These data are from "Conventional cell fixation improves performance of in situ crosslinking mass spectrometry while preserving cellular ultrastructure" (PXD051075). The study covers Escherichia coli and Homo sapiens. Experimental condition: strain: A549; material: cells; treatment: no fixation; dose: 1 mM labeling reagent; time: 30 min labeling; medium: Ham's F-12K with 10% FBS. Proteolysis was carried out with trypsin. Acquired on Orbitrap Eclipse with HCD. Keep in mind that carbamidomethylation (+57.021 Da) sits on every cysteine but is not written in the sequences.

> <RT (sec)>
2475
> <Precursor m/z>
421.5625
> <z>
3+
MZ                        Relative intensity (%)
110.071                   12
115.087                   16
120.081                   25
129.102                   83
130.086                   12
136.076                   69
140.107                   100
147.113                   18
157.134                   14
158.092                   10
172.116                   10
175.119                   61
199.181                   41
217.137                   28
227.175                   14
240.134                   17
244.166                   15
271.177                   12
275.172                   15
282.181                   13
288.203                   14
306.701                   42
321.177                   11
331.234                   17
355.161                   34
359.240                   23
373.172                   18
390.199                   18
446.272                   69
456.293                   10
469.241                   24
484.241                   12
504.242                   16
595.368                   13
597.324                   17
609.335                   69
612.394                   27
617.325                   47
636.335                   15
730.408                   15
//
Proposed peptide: EKDPK[+56.0262]YSALR (very likely, 90%)
Modified residues: propionylation on K5; Precursor mass error: -0.8 ppm; Intensity explained: 38%; Bonds covered: 6 of 9; Protein's organism: Homo sapiens; Order taken from the database: E1-D3, P4-K5
Explained peaks: 136.076 = imm. Y; 158.092 = y1-NH3; 175.119 = y1; 240.134 = b2-H2O; 271.177 = y2-NH3; 288.203 = y2; 355.161 = b3-H2O; 359.240 = y3; 373.172 = b3; 446.272 = y4; 609.335 = y5; 636.335 = b5-H2O